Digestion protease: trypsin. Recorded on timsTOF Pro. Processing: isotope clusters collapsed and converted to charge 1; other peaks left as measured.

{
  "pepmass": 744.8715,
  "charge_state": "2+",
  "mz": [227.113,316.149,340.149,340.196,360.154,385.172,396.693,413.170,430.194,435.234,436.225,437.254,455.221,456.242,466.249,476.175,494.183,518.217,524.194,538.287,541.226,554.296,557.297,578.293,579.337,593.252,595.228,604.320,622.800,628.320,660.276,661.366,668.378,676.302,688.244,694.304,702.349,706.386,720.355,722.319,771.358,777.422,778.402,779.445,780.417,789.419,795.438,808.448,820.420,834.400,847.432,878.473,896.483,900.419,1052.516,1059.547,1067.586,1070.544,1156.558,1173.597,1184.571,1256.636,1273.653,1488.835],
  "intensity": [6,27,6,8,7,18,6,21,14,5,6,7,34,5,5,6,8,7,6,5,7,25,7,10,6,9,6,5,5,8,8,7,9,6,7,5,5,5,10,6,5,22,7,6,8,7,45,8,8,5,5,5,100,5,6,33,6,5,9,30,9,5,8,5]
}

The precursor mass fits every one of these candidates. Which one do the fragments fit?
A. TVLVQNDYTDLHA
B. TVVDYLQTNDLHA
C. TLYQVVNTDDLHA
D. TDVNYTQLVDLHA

Answer: D (TDVNYTQLVDLHA).

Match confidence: 0.99
Fragment ions: y2 (227.11), b3 (316.15), y3 (340.20), b4-NH3 (413.17), b4 (430.19), y4 (455.22), internal-QLVD (456.24), y5 (554.30), y10-H2O 2+ (578.29), b5 (593.25), y11-NH3 2+ (628.32), b6-H2O (676.30), b6 (694.30), y7-H2O (777.42), y7-NH3 (778.40), y7 (795.44), y8-H2O (878.47), y8 (896.48), y9 (1059.55), y10-NH3 (1156.56), y10 (1173.60)